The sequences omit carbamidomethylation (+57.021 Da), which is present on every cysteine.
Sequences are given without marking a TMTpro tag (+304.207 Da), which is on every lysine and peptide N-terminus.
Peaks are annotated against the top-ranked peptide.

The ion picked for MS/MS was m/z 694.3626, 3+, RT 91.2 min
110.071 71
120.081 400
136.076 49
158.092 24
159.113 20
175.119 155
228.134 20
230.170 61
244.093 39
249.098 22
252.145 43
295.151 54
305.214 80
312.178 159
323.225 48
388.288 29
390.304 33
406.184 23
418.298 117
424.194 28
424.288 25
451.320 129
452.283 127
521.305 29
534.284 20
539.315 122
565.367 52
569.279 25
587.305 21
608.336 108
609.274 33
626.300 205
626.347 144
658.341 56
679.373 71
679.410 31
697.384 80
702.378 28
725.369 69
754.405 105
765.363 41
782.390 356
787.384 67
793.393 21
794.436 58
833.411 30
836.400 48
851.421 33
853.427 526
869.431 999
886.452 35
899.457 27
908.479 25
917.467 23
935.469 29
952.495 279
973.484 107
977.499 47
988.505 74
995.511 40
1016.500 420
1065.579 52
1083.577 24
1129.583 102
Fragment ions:
175.119	y1
312.178	y2
569.279	y4
626.300	y5
725.369	y6
782.390	y7
853.427	y8
952.495	y9
1065.579	y10
452.283	b1
539.315	b2
626.347	b3
697.384	b4
754.405	b5
869.431	b6
1016.500	b7
1129.583	b8
158.092	y1-NH3
295.151	y2-NH3
424.194	y3-NH3
609.274	y5-NH3
765.363	y7-NH3
836.400	y8-NH3
935.469	y9-NH3
521.305	b2-H2O
608.336	b3-H2O
679.373	b4-H2O
851.421	b6-H2O
424.288	a1
988.505	a7
228.134	internal VAG
244.093	internal AGD
110.071	imm H
120.081	imm F
305.214	intact tag
Sequence: FSSAGDFLVAGVGQEHR
Certainty: 0.99
PTMs: only the fixed ones
Mass error: -0.1 ppm
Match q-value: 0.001
Organism: Mus musculus

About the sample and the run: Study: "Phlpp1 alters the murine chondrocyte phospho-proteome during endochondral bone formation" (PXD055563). Sample: Mus musculus. Experimental condition: material: chondrocytes; extract: total protein (unenriched); fraction: 08. Proteins were subjected to digestion with trypsin. Mass spectrometer: Orbitrap Fusion Lumos.